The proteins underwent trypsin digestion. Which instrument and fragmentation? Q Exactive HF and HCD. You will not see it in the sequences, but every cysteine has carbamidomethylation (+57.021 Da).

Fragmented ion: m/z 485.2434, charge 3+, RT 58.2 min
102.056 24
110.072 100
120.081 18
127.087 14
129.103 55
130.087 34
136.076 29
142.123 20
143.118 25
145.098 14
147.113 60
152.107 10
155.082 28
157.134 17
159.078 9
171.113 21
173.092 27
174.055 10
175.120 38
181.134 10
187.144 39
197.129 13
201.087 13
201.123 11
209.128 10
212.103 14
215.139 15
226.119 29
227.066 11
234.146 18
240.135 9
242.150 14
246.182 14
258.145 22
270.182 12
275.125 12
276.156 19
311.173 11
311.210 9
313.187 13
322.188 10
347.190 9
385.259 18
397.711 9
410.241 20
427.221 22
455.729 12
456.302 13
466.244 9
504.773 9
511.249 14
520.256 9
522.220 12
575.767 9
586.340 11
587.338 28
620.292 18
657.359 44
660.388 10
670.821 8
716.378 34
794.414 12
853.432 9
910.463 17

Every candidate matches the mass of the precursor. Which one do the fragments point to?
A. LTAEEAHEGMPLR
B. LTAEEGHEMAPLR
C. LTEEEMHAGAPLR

LTAEEGHEMAPLR, option B. Matched ions (b and y): 8 for A, 13 for B and 6 for C.

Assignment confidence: confident
Fragment annotation:
immonium E	102.056
immonium H	110.072
y1	175.120
a2	187.144
b2-H2O	197.129
b2	215.139
y3	385.259
y7++	427.221
y8++	455.729
y4	456.302
y9-H2O++	511.249
y9++	520.256
y10-H2O++	575.767
y5	587.338
y11++	620.292
y12++	670.821
y6	716.378
y7	853.432
y8	910.463